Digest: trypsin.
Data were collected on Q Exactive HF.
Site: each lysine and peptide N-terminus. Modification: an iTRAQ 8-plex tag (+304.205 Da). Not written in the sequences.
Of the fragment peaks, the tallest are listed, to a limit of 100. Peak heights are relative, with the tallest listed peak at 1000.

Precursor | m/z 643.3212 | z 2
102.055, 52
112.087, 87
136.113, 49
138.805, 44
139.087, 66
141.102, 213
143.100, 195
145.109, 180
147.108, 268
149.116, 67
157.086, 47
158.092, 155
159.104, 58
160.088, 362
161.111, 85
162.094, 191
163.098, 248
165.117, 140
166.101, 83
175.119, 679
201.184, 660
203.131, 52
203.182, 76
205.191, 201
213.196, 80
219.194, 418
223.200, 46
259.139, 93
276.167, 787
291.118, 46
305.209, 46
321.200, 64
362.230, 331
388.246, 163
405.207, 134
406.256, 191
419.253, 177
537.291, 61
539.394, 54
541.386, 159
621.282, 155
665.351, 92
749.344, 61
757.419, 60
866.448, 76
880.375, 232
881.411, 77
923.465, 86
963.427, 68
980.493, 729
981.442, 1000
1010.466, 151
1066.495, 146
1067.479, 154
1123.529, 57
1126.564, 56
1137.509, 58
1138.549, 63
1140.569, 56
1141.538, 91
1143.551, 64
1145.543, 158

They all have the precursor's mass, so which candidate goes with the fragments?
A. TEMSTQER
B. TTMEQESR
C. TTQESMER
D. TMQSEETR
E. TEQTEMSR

The answer is D.

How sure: 0.99
What each peak is: {"y1": 175.119, "y2": 276.167, "y3": 405.207, "y5": 621.282, "y6": 749.344, "y7": 880.375, "b1": 406.256, "b2": 537.291, "b3": 665.351, "b5": 881.411, "b6": 1010.466, "y1-17": 158.092, "y2-17": 259.139, "imm(E)": 102.055, "imm(R-17)": 112.087, "whole tag": 305.209}